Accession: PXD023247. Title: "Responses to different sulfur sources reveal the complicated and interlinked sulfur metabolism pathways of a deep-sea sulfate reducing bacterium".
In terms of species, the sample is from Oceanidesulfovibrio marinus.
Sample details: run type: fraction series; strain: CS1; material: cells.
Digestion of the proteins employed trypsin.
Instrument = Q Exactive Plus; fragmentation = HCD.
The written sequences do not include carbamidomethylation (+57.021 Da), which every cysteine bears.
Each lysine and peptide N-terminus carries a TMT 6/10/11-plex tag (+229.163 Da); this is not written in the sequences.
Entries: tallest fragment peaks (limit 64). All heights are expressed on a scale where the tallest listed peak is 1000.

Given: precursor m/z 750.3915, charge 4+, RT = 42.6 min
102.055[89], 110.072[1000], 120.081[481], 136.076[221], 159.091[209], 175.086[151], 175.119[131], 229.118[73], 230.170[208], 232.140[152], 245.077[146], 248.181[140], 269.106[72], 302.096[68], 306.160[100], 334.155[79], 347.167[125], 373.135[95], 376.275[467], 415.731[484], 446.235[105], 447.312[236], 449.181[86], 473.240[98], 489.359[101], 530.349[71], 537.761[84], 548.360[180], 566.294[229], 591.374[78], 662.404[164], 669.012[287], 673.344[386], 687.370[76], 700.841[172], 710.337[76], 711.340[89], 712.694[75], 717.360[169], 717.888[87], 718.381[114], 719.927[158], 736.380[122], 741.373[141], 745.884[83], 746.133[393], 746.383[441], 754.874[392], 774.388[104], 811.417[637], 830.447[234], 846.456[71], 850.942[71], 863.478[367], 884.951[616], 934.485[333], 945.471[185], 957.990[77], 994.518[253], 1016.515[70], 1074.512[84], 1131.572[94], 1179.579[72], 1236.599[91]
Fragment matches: 376.28 (y1), 447.31 (y2), 548.36 (y3), 662.40 (y4), 863.48 (y6), 994.52 (y7), 1131.57 (y8), 566.29 (y8^2), 415.73 (b5^2), 673.34 (b10^2), 754.87 (b11^2), 811.42 (b12^2), 884.95 (b13^2), 934.49 (b14^2), 669.01 (b15^3), 712.69 (b16^3), 530.35 (y3-H2O), 846.46 (y6-NH3), 745.88 (precursor-H2O^4), 746.13 (precursor-NH3^4), 245.08 (int. DE), 269.11 (int. HM), 102.06 (immonium E), 110.07 (immonium H), 120.08 (immonium F), 136.08 (immonium Y), 230.17 (whole tag), 746.38 (precursor-NH3^4 M+1)
Candidates:
* TIRDDELASDYLFVHMNSNTAK	very high
Chemical formula: C125[13C]8H210N32[15N]2O42S; Mass error: +3.2 ppm; Explained intensity: 68%